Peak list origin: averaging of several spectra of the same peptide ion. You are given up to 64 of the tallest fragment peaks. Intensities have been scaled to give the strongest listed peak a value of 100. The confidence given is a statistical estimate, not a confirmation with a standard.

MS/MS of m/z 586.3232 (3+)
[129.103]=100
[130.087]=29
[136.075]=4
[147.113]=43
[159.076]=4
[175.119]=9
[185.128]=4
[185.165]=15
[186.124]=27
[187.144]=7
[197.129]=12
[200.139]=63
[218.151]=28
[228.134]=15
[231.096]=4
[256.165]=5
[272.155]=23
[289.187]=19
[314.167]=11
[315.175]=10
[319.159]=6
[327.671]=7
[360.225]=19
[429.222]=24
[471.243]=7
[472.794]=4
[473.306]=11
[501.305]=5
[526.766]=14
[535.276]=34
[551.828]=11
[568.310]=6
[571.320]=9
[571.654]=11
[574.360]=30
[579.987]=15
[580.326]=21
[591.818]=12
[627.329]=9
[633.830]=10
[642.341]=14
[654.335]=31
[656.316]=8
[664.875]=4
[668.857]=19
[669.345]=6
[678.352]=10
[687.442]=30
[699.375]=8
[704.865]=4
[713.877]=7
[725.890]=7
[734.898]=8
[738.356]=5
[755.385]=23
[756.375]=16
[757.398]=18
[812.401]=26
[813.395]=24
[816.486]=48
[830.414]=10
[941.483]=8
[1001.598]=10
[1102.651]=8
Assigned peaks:
ion	m/z
y1-H2O	129.103
y1-NH3	130.087
y1	147.113
b2	159.076
int(IA)	185.128
int(GK)	186.124
y2-H2O	200.139
y2	218.151
int(IAA)	256.165
y3	289.187
b3	315.175
b6-H2O++	319.159
y4	360.225
b9++	471.243
y9++	472.794
y5	473.306
y10++	501.305
b10-H2O++	526.766
y11++	551.828
y6	574.360
prec-H2O+++	580.326
b12-H2O++	633.830
y7	687.442
b13++	699.375
b14-H2O++	725.890
b14++	734.898
b7-H2O	738.356
b8	813.395
y8	816.486
b9	941.483
y10	1001.598
y11	1102.651
Potential peptides:
#1 TGRN(deam)PQTGKEITIAAAK: 90%
#2 TGRNPQ(deam)TGKEITIAAAK: 5%
Modified residues: deamidation on N4 | Molecular formula: C74H129N23O26 | Calculated mass: 1755.9479 Da | Explained intensity: 60% | Cleavages seen: 13 of 16

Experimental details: Derived from Escherichia coli. Frag. method: HCD.